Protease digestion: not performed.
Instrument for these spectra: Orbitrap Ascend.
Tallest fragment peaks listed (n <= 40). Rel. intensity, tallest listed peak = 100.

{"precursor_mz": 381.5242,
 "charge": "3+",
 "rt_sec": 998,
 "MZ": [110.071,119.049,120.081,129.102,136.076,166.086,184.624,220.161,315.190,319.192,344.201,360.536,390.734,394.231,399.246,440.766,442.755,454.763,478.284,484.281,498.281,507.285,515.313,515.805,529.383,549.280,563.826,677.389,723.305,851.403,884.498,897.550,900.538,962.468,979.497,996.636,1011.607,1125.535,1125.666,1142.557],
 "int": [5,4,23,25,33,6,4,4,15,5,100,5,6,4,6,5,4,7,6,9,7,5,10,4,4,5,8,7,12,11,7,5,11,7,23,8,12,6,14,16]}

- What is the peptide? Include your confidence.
  YKKNDRDGF
Match confidence: confident, 99%
Close rivals: none in contention

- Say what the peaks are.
  166.09 (y1); 723.31 (y6); 851.40 (y7); 979.50 (y8); 962.47 (y8-NH3); 1142.56 (p); 120.08 (immonium F); 136.08 (immonium Y)

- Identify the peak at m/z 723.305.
  What appears at m/z 723.305 is y6, namely the last 6 residues (NDRDGF), charge 1+.